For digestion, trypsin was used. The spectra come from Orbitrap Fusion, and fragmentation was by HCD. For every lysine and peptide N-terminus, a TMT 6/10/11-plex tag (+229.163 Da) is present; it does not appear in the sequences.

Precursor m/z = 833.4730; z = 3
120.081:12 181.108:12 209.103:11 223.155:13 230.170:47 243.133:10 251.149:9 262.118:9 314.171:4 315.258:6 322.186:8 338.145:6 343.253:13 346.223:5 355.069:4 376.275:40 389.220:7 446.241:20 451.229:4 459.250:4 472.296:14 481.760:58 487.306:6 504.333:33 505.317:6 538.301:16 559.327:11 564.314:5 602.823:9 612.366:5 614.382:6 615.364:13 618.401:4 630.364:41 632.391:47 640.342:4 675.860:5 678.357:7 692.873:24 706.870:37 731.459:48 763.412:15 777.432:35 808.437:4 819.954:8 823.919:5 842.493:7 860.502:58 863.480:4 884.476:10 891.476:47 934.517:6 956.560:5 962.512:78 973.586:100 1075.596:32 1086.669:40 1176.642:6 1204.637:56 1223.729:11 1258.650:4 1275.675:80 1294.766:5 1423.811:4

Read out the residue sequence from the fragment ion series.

In neutral form, the 3+ precursor at m/z 833.4730 has a mass of 2497.397 Da.

The y series is read from the C-terminus and starts from water plus a proton (19.018):
y1 376.275: +357.257 = K(+229.16)
y2 504.333: +128.058 = Q
y3 632.391: +128.058 = Q
y4 731.459: +99.068 = V
y5 860.502: +129.043 = E
y6 973.586: +113.084 = L/I
y7 1086.669: +113.083 = L/I
y8 1223.729: +137.060 = H
y9 1294.766: +71.037 = A
y10 1423.811: +129.045 = E
From the last y ion to the intact peptide (MH+): 1074.59 = an unresolved gap

b ladder from the N-terminus, baseline proton = 1.007:
b1 343.253: +342.246 = L/I with the terminal +229.16
b2 472.296: +129.043 = E
b3 559.327: +87.031 = S
b4 630.364: +71.037 = A
b5 777.432: +147.068 = F
b6 891.476: +114.044 = N
b7 962.512: +71.036 = A
b8 1075.596: +113.084 = L/I
b9 1204.637: +129.041 = E
b10 1275.675: +71.038 = A

This spectrum was matched to LESAFNALEAHIIEVQQK, which has a computed mass of 2497.395 Da. Note that the steps do not separate L from I.

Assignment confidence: 0.99
Marked peaks:
120.081: imm. F
181.108: internal-AH-CO
209.103: internal-AH
223.155: internal-HI-CO
230.170: intact tag
243.133: internal-LE
251.149: internal-HI
262.118: internal-FN
314.171: internal-ALE
315.258: a_1
322.186: internal-AHI
338.145: internal-EAH
343.253: b_1
376.275: y_1
446.241: internal-FNAL
451.229: internal-LEAH
472.296: b_2
504.333: y_2
559.327: b_3
612.366: y_8²⁺
614.382: y_3-H2O
615.364: y_3-NH3
630.364: b_4
632.391: y_3
706.870: b_11²⁺
731.459: y_4
763.412: b_12²⁺
777.432: b_5
819.954: b_13²⁺
842.493: y_5-H2O
860.502: y_5
863.480: a_6
884.476: b_14²⁺
891.476: b_6
934.517: a_7
956.560: y_6-NH3
962.512: b_7
973.586: y_6
1075.596: b_8
1086.669: y_7
1176.642: a_9
1204.637: b_9
1223.729: y_8
1258.650: b_10-NH3
1275.675: b_10
1294.766: y_9
1423.811: y_10